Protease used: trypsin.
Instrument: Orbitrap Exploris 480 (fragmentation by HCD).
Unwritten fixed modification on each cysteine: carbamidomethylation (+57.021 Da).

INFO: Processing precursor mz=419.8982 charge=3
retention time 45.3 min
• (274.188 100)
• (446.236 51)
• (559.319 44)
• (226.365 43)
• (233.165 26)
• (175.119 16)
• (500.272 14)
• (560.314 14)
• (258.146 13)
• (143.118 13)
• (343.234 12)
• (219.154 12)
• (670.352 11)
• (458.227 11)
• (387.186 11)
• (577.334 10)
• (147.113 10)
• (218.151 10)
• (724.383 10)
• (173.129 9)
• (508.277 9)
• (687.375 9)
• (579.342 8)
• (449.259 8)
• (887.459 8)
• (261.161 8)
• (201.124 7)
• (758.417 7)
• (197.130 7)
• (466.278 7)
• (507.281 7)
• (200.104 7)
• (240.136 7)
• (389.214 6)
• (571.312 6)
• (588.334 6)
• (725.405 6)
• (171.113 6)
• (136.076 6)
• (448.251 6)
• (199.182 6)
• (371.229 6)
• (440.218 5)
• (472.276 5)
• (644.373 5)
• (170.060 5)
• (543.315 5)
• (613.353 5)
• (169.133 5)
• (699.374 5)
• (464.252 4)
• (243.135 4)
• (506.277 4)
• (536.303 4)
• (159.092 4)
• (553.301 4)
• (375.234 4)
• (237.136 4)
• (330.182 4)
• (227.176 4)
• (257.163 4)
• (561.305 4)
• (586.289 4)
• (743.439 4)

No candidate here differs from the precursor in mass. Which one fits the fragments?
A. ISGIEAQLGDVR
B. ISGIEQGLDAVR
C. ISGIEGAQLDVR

A = ISGIEAQLGDVR.

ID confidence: 0.99
What each peak is:
274.188  y2
446.236  y4
559.319  y5
175.119  y1
500.272  b5
258.146  b3
143.118  int(GI-CO)
343.234  a4
670.352  y6-NH3
387.186  int(SGIE)
173.129  a2
687.375  y6
887.459  y8
201.124  b2
758.417  y7
200.104  int(AQ)
240.136  b3-H2O
389.214  y3
571.312  b6
171.113  int(GI)
371.229  b4
472.276  a5
543.315  a6
699.374  b7
243.135  int(IE)
553.301  b6-H2O
257.163  y2-NH3